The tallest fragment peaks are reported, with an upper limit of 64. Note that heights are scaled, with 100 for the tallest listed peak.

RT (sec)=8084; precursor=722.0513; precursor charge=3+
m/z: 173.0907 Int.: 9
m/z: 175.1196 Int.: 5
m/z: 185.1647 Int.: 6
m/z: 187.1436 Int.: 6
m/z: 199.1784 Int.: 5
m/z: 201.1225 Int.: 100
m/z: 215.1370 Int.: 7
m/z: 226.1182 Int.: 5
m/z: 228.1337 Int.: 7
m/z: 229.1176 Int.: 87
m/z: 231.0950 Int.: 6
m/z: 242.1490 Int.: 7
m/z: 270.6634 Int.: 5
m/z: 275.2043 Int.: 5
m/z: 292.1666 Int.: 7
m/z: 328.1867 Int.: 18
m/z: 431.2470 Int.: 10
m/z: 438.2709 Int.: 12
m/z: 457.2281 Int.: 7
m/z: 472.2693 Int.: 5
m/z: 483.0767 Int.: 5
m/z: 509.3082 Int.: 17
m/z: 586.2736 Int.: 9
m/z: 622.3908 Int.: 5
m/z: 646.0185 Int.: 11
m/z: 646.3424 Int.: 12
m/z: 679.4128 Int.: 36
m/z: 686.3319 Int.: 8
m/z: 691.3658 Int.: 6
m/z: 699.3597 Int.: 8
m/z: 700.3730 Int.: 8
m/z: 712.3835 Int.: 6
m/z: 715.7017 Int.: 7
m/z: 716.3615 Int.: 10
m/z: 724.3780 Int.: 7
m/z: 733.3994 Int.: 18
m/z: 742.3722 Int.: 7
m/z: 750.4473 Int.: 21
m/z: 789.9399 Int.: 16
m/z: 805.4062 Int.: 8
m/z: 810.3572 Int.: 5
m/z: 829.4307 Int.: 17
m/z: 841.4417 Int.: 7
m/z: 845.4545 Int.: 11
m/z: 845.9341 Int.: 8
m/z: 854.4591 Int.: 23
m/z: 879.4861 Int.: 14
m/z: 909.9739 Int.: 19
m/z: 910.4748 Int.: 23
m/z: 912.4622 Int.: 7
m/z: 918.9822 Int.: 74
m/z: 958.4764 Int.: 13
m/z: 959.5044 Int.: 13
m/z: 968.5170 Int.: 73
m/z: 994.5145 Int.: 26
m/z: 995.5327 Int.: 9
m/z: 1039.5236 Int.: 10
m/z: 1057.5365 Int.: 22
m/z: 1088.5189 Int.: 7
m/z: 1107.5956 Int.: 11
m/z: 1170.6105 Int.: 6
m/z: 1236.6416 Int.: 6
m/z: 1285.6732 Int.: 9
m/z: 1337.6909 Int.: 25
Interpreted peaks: -
Rank 1: not identified
Measured neutral mass: 2163.132 Da

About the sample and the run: Experimental condition: material: cell lysate; treatment: vehicle (DMSO); time: 4 h. The digestion used trypsin. Analysis was carried out on Orbitrap Fusion.